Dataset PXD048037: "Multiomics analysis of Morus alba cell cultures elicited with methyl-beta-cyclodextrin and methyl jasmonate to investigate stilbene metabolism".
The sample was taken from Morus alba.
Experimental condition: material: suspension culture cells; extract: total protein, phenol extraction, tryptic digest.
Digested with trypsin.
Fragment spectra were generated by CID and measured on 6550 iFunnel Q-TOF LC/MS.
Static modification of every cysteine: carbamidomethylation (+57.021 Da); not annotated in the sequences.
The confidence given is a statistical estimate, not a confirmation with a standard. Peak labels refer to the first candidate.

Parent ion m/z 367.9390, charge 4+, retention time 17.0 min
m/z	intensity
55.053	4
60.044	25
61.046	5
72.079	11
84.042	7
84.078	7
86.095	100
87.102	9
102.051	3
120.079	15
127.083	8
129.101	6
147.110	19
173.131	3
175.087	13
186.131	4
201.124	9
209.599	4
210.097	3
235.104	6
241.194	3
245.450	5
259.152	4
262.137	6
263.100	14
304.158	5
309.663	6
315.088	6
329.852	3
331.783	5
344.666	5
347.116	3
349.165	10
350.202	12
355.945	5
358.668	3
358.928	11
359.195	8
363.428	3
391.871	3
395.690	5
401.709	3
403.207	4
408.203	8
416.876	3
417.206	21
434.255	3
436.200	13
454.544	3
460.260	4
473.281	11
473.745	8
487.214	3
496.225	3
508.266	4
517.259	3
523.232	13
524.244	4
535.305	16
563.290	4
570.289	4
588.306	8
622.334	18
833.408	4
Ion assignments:
ion	m/z
y1 +K	147.11
y2 +D	262.14
y3 +S	349.17
y3(2+)	175.09
y4 +S	436.20
y5 +S	523.23
b7(3+)	245.45
b8 +V	833.41
b8(2+)	417.21
b9(2+) +I	473.75
b10(2+) +S	517.26
b12(3+) +SS	403.21
y1-H2O	129.10
y4-H2O(2+)	209.60
y6-H2O(2+)	309.66
y7-H2O(2+)	359.20
b7-H2O(2+)	358.67
b8-H2O(2+)	408.20
b10-H2O(2+)	508.27
parent-H2O(4+)	363.43
internal VT	201.12
immonium S	60.04
immonium V	72.08
immonium L/I	86.10
immonium S+i	61.05
First choice: AMGHHVTVISSSDK (0.90)
Modifications: none; Calculated mass: 1467.7140 Da; Intensity explained: 56%; Precursor neutral mass: 1467.727 Da